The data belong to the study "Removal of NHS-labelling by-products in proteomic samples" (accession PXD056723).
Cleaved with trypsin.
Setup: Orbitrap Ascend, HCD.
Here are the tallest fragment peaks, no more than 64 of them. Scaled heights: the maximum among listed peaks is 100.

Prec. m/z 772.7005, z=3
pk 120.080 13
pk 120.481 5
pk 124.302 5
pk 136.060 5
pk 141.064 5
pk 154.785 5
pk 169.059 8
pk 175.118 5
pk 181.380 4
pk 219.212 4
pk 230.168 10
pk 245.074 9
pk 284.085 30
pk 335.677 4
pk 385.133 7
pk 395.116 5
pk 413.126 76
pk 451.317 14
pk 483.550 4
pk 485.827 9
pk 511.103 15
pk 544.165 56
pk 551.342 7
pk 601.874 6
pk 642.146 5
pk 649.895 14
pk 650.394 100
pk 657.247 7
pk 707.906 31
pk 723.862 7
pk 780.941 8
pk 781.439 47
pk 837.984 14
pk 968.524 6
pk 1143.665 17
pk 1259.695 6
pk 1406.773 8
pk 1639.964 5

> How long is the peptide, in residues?
Residue count: 14.

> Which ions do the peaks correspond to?
451.317: y1+ +K[TMTpro] | 485.827: y3++ +SK[TMTpro] | 551.342: y4++ +M | 601.874: y5++ +T | 650.394: y6++ +P | 707.906: y7++ +D | 781.439: y8++ +F | 837.984: y9++ +I | 511.103: b4+ | 642.146: b5+ +M | 169.059: b2-H3PO4+ | 284.085: b3-H3PO4+ | 413.126: b4-H3PO4+ | 544.165: b5-H3PO4+ | 657.247: b6-H3PO4+ | 245.074: int. DE | 120.080: imm F

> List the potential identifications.
[Acetyl]-S[Phospho]GDEMIFDPTMSK[TMTpro]K[TMTpro] - confident

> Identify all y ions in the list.
y1, y3, y4, y5, y6, y7, y8 and y9.

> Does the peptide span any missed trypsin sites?
The number of missed sites is 1: after K13.

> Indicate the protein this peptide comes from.
Eukaryotic translation initiation factor 2 subunit 2 (EIF2S2, P20042, Homo sapiens), residues 2 to 15; the same sequence is also encoded elsewhere (other genes: 1).